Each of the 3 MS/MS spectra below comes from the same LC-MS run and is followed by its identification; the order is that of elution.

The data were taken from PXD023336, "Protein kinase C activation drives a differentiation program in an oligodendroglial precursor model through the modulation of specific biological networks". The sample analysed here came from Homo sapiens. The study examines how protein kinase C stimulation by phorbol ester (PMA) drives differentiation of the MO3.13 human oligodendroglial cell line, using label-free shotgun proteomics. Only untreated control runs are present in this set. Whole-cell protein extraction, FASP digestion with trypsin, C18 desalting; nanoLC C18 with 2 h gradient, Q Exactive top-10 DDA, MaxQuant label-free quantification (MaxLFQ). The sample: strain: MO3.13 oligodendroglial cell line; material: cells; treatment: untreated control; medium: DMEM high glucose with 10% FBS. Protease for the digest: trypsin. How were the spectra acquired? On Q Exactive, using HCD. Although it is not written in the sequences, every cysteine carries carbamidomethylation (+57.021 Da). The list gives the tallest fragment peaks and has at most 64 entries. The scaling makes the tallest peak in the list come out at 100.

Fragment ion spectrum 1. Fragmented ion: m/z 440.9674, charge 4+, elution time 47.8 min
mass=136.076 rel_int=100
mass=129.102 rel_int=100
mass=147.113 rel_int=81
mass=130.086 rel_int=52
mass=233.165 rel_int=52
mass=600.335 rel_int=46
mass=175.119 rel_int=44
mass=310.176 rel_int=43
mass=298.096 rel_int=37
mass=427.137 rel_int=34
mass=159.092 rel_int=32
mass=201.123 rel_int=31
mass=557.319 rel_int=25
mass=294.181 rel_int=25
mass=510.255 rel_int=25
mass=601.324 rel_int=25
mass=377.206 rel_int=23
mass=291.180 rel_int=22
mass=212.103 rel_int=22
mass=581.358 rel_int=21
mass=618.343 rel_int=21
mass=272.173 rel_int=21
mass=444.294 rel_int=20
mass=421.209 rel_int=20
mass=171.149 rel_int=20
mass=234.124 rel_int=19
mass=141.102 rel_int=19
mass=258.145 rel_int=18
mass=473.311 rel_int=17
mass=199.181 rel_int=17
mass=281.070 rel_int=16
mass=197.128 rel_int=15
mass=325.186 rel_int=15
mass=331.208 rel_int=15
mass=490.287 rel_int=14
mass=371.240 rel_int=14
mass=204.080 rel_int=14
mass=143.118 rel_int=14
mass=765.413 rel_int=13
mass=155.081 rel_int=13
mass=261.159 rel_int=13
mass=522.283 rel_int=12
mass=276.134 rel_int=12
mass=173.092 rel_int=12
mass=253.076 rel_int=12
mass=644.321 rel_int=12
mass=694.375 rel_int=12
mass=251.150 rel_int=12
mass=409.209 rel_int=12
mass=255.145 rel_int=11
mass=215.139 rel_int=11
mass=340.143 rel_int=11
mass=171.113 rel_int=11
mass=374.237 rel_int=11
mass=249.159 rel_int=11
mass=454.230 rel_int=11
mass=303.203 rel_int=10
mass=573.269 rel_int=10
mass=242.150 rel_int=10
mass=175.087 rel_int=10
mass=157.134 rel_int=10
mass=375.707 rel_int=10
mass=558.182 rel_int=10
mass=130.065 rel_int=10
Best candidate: CHEMKPNLGAIAEYK
Estimated probability: 99%
Chemical formula: C76H121N21O23S2; Precursor mass error: +1.1 ppm; Matched intensity: 37%; Source protein: Structural maintenance of chromosomes protein 4 (SMC4, Q9NTJ3)
Peak assignments:
mass=136.076 rel_int=100 label=imm(Y)
mass=129.102 rel_int=100 label=y1-H2O
mass=147.113 rel_int=81 label=y1
mass=130.086 rel_int=52 label=y1-NH3
mass=233.165 rel_int=52 label=?
mass=600.335 rel_int=46 label=?
mass=175.119 rel_int=44 label=?
mass=310.176 rel_int=43 label=y2
mass=298.096 rel_int=37 label=b2
mass=427.137 rel_int=34 label=b3
mass=159.092 rel_int=32 label=?
mass=201.123 rel_int=31 label=?
mass=557.319 rel_int=25 label=?
mass=294.181 rel_int=25 label=?
mass=510.255 rel_int=25 label=y4
mass=601.324 rel_int=25 label=?
mass=377.206 rel_int=23 label=?
mass=291.180 rel_int=22 label=?
mass=212.103 rel_int=22 label=?
mass=581.358 rel_int=21 label=?
mass=618.343 rel_int=21 label=?
mass=272.173 rel_int=21 label=?
mass=444.294 rel_int=20 label=?
mass=421.209 rel_int=20 label=y3-H2O
mass=171.149 rel_int=20 label=?
mass=234.124 rel_int=19 label=?
mass=141.102 rel_int=19 label=?
mass=258.145 rel_int=18 label=?
mass=473.311 rel_int=17 label=?
mass=199.181 rel_int=17 label=?
mass=281.070 rel_int=16 label=?
mass=197.128 rel_int=15 label=?
mass=325.186 rel_int=15 label=internal PNL
mass=331.208 rel_int=15 label=?
mass=490.287 rel_int=14 label=?
mass=371.240 rel_int=14 label=?
mass=204.080 rel_int=14 label=?
mass=143.118 rel_int=14 label=?
mass=765.413 rel_int=13 label=?
mass=155.081 rel_int=13 label=?
mass=261.159 rel_int=13 label=?
mass=522.283 rel_int=12 label=?
mass=276.134 rel_int=12 label=?
mass=173.092 rel_int=12 label=?
mass=253.076 rel_int=12 label=?
mass=644.321 rel_int=12 label=?
mass=694.375 rel_int=12 label=y6
mass=251.150 rel_int=12 label=?
mass=409.209 rel_int=12 label=?
mass=255.145 rel_int=11 label=?
mass=215.139 rel_int=11 label=?
mass=340.143 rel_int=11 label=?
mass=171.113 rel_int=11 label=?
mass=374.237 rel_int=11 label=?
mass=249.159 rel_int=11 label=?
mass=454.230 rel_int=11 label=?
mass=303.203 rel_int=10 label=?
mass=573.269 rel_int=10 label=?
mass=242.150 rel_int=10 label=internal LGA
mass=175.087 rel_int=10 label=?
mass=157.134 rel_int=10 label=?
mass=375.707 rel_int=10 label=?
mass=558.182 rel_int=10 label=b4
mass=130.065 rel_int=10 label=?

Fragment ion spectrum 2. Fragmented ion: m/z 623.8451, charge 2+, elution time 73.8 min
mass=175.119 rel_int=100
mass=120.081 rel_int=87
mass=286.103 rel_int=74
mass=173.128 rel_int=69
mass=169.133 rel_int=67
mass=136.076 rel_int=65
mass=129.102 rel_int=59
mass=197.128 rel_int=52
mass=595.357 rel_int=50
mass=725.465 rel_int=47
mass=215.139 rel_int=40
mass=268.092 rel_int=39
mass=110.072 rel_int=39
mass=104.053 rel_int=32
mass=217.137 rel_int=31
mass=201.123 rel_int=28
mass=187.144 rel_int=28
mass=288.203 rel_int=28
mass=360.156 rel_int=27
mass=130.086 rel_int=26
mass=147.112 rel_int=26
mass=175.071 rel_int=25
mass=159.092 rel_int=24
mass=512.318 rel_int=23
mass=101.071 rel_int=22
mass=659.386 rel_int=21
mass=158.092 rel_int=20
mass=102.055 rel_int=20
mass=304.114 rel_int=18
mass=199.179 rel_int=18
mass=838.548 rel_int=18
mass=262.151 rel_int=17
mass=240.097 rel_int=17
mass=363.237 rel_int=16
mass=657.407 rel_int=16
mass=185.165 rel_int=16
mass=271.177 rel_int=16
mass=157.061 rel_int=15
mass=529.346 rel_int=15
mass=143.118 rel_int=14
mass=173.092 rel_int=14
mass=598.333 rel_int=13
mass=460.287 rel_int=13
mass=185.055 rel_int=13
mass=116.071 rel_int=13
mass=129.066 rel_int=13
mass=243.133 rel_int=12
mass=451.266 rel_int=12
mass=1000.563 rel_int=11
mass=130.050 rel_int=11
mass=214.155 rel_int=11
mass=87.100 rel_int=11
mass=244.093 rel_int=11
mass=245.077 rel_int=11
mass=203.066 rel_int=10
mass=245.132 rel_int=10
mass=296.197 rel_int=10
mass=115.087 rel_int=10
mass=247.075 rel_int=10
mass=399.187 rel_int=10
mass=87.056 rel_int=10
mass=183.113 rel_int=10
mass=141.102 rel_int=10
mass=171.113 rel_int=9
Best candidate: QDM[Oxidation]LTLQIIR
Estimated probability: 90%
Chemical formula: C53H95N15O17S; Precursor mass error: +0.4 ppm; Matched intensity: 21%; Source protein: Phosphatidylinositol 4,5-bisphosphate 3-kinase catalytic subunit alpha isoform (PIK3CA, P42336)
Peak assignments:
mass=175.119 rel_int=100 label=y1
mass=120.081 rel_int=87 label=?
mass=286.103 rel_int=74 label=?
mass=173.128 rel_int=69 label=?
mass=169.133 rel_int=67 label=?
mass=136.076 rel_int=65 label=?
mass=129.102 rel_int=59 label=?
mass=197.128 rel_int=52 label=?
mass=595.357 rel_int=50 label=?
mass=725.465 rel_int=47 label=y6-H2O
mass=215.139 rel_int=40 label=?
mass=268.092 rel_int=39 label=?
mass=110.072 rel_int=39 label=?
mass=104.053 rel_int=32 label=imm(M)
mass=217.137 rel_int=31 label=?
mass=201.123 rel_int=28 label=?
mass=187.144 rel_int=28 label=?
mass=288.203 rel_int=28 label=y2
mass=360.156 rel_int=27 label=?
mass=130.086 rel_int=26 label=?
mass=147.112 rel_int=26 label=?
mass=175.071 rel_int=25 label=?
mass=159.092 rel_int=24 label=?
mass=512.318 rel_int=23 label=y4-NH3
mass=101.071 rel_int=22 label=a1
mass=659.386 rel_int=21 label=?
mass=158.092 rel_int=20 label=y1-NH3
mass=102.055 rel_int=20 label=?
mass=304.114 rel_int=18 label=?
mass=199.179 rel_int=18 label=?
mass=838.548 rel_int=18 label=y7-H2O
mass=262.151 rel_int=17 label=?
mass=240.097 rel_int=17 label=?
mass=363.237 rel_int=16 label=y6-H2O^2+
mass=657.407 rel_int=16 label=?
mass=185.165 rel_int=16 label=?
mass=271.177 rel_int=16 label=y2-NH3
mass=157.061 rel_int=15 label=?
mass=529.346 rel_int=15 label=y4
mass=143.118 rel_int=14 label=?
mass=173.092 rel_int=14 label=?
mass=598.333 rel_int=13 label=?
mass=460.287 rel_int=13 label=?
mass=185.055 rel_int=13 label=?
mass=116.071 rel_int=13 label=?
mass=129.066 rel_int=13 label=?
mass=243.133 rel_int=12 label=?
mass=451.266 rel_int=12 label=?
mass=1000.563 rel_int=11 label=?
mass=130.050 rel_int=11 label=?
mass=214.155 rel_int=11 label=?
mass=87.100 rel_int=11 label=?
mass=244.093 rel_int=11 label=b2
mass=245.077 rel_int=11 label=?
mass=203.066 rel_int=10 label=?
mass=245.132 rel_int=10 label=?
mass=296.197 rel_int=10 label=?
mass=115.087 rel_int=10 label=?
mass=247.075 rel_int=10 label=?
mass=399.187 rel_int=10 label=?
mass=87.056 rel_int=10 label=?
mass=183.113 rel_int=10 label=?
mass=141.102 rel_int=10 label=?
mass=171.113 rel_int=9 label=?

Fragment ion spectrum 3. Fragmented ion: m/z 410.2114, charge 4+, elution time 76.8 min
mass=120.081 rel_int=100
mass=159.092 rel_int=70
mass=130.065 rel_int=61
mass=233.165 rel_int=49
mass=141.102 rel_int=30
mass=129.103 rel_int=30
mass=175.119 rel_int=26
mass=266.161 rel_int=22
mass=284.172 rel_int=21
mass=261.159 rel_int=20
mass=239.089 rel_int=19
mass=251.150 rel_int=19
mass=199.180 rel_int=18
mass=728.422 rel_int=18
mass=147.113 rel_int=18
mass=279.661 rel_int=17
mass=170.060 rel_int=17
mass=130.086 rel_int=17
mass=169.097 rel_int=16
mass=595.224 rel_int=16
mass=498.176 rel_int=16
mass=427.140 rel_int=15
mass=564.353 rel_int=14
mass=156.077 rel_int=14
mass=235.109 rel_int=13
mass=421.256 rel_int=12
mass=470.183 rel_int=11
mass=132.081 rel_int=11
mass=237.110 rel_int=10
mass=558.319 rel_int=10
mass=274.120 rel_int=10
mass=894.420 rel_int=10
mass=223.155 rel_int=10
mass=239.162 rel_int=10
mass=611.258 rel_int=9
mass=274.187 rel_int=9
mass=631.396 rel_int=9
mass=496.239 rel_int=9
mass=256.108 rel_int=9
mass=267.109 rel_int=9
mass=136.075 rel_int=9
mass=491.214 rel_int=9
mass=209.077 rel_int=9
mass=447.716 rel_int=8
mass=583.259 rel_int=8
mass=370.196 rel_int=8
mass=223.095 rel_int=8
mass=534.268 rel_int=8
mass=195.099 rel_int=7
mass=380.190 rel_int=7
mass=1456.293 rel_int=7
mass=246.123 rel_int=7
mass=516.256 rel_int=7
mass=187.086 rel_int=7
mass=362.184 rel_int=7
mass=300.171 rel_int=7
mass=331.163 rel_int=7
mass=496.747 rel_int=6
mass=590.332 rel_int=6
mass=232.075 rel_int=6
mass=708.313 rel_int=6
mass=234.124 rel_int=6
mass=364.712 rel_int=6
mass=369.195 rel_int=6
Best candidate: FLWSLPACEHLHK
Estimated probability: 99%
Chemical formula: C77H112N20O18S; Precursor mass error: -1.2 ppm; Matched intensity: 46%; Source protein: Homeobox protein SIX2 (SIX2, Q9NPC8)
Peak assignments:
mass=120.081 rel_int=100 label=imm(F)
mass=159.092 rel_int=70 label=imm(W)
mass=130.065 rel_int=61 label=?
mass=233.165 rel_int=49 label=a2
mass=141.102 rel_int=30 label=?
mass=129.103 rel_int=30 label=y1-H2O
mass=175.119 rel_int=26 label=?
mass=266.161 rel_int=22 label=y2-H2O
mass=284.172 rel_int=21 label=y2
mass=261.159 rel_int=20 label=b2
mass=239.089 rel_int=19 label=?
mass=251.150 rel_int=19 label=?
mass=199.180 rel_int=18 label=?
mass=728.422 rel_int=18 label=?
mass=147.113 rel_int=18 label=y1
mass=279.661 rel_int=17 label=?
mass=170.060 rel_int=17 label=?
mass=130.086 rel_int=17 label=y1-NH3
mass=169.097 rel_int=16 label=?
mass=595.224 rel_int=16 label=internal PACEH
mass=498.176 rel_int=16 label=internal ACEH
mass=427.140 rel_int=15 label=internal CEH
mass=564.353 rel_int=14 label=?
mass=156.077 rel_int=14 label=?
mass=235.109 rel_int=13 label=?
mass=421.256 rel_int=12 label=?
mass=470.183 rel_int=11 label=?
mass=132.081 rel_int=11 label=?
mass=237.110 rel_int=10 label=?
mass=558.319 rel_int=10 label=?
mass=274.120 rel_int=10 label=?
mass=894.420 rel_int=10 label=y7
mass=223.155 rel_int=10 label=?
mass=239.162 rel_int=10 label=?
mass=611.258 rel_int=9 label=?
mass=274.187 rel_int=9 label=?
mass=631.396 rel_int=9 label=?
mass=496.239 rel_int=9 label=y8^2+
mass=256.108 rel_int=9 label=?
mass=267.109 rel_int=9 label=?
mass=136.075 rel_int=9 label=?
mass=491.214 rel_int=9 label=?
mass=209.077 rel_int=9 label=?
mass=447.716 rel_int=8 label=y7^2+
mass=583.259 rel_int=8 label=?
mass=370.196 rel_int=8 label=?
mass=223.095 rel_int=8 label=?
mass=534.268 rel_int=8 label=b4
mass=195.099 rel_int=7 label=?
mass=380.190 rel_int=7 label=internal EHL
mass=1456.293 rel_int=7 label=?
mass=246.123 rel_int=7 label=?
mass=516.256 rel_int=7 label=b4-H2O
mass=187.086 rel_int=7 label=?
mass=362.184 rel_int=7 label=internal EHL-H2O
mass=300.171 rel_int=7 label=?
mass=331.163 rel_int=7 label=y8^3+
mass=496.747 rel_int=6 label=?
mass=590.332 rel_int=6 label=?
mass=232.075 rel_int=6 label=?
mass=708.313 rel_int=6 label=internal PACEHL
mass=234.124 rel_int=6 label=?
mass=364.712 rel_int=6 label=?
mass=369.195 rel_int=6 label=?